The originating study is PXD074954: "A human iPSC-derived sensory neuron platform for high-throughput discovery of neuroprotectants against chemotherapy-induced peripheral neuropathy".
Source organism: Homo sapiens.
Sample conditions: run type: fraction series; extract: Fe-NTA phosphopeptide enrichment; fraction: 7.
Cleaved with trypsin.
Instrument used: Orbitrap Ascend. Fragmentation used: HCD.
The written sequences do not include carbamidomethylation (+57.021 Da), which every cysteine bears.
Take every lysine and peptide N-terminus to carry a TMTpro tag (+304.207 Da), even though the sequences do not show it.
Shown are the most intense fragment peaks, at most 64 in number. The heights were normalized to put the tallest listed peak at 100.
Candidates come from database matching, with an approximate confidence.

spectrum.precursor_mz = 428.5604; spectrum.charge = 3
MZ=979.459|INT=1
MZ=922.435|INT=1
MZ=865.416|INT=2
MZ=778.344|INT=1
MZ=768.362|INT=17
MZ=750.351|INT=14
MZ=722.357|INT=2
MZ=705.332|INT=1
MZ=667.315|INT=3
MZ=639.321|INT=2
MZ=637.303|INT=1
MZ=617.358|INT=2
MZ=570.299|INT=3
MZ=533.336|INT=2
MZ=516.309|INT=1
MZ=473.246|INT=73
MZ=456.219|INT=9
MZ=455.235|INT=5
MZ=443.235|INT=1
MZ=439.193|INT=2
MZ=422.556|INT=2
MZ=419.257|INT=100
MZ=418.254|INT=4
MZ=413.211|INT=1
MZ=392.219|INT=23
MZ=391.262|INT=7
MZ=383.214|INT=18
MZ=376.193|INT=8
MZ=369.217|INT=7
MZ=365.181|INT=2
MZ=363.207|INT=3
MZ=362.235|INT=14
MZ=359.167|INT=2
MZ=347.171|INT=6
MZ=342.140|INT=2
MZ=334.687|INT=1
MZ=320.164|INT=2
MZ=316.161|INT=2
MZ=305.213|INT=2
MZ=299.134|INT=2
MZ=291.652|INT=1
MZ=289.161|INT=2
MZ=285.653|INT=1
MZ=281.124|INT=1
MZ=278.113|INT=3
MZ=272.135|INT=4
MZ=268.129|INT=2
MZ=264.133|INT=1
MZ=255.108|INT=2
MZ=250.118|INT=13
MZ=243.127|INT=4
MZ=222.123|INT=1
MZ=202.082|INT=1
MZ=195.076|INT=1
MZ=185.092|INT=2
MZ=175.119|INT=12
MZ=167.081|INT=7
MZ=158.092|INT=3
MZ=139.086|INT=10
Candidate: GGPES[Dehydrated]PPSNR, probable, 90%
Formula: C48[13C]7H87N15[15N]2O18 | Calculated mass: 1282.6591 Da | Error: +0.2 ppm | Source protein: Rho GTPase-activating protein SYDE1 (SYDE1, Q6ZW31) | Precursor neutral mass: 1282.659 Da
Matched peaks: 175.119: y1; 289.161: y2; 376.193: y3; 473.246: y4; 570.299: y5; 285.653: y5++; 639.321: y6; 320.164: y6++; 768.362: y7; 865.416: y8; 922.435: y9; 362.235: b1; 419.257: b2; 516.309: b3; 158.092: y1-NH3; 272.135: y2-NH3; 359.167: y3-NH3; 455.235: y4-H2O; 456.219: y4-NH3; 750.351: y7-H2O; 391.262: a2; 422.556: prec-H2O+++; 139.086: int S[Dehydrated]P-CO; 167.081: int S[Dehydrated]P; 185.092: int PS; 202.082: int SN; 264.133: int S[Dehydrated]PP; 281.124: int PSN-H2O; 299.134: int PSN; 305.213: intact tag